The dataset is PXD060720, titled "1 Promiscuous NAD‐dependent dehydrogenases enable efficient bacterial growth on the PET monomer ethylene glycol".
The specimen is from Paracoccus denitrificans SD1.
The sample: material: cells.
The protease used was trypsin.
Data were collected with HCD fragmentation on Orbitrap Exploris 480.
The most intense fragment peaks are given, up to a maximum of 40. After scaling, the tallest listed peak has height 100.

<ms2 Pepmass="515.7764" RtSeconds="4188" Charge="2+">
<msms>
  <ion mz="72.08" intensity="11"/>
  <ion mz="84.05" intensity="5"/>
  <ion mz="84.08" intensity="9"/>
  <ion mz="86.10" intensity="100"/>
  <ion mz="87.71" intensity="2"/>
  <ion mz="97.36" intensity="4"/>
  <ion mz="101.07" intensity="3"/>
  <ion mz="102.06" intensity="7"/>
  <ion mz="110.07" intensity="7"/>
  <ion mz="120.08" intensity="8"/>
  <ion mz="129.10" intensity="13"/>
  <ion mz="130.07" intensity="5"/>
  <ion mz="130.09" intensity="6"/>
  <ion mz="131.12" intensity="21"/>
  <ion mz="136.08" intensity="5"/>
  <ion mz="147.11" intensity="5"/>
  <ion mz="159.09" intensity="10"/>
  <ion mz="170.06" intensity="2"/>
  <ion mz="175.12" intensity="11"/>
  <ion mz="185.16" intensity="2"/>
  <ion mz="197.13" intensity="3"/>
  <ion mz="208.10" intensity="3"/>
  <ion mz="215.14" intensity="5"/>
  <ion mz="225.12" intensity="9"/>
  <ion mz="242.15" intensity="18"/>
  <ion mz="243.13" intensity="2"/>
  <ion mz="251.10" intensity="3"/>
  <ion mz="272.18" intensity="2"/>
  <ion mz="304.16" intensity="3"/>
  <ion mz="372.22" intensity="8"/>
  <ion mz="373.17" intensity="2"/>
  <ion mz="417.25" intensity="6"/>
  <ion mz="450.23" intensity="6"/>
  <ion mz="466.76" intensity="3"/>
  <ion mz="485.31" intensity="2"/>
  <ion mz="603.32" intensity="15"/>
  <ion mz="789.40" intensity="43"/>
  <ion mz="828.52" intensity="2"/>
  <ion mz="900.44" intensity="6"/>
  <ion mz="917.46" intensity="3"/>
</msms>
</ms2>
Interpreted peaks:
| m/z | ion |
|---|---|
| 175.12 | y1 |
| 304.16 | y2 |
| 417.25 | y3 |
| 603.32 | y4 |
| 789.40 | y5 |
| 917.46 | y6 |
| 242.15 | b2 |
| 900.44 | y6-NH3 |
| 450.23 | y6-H2O^2 |
| 225.12 | b2-NH3 |
| 215.14 | internal IE-CO |
| 243.13 | internal IE |
| 373.17 | internal WW |
| 84.05 | imm. E-H2O |
| 86.10 | imm. L/I |
| 101.07 | imm. Q |
| 102.06 | imm. E |
| 159.09 | imm. W |
Best match: LQWWIER
Assignment confidence: near certain, 99%
PTMs: none
Calculated mass: 1029.5396 Da
Share of listed intensity explained: 67%
Protein: Squalene/phytoene synthase (Pden_4061, A1B9D3)
Species: Paracoccus denitrificans
Observed mass: 1029.538 Da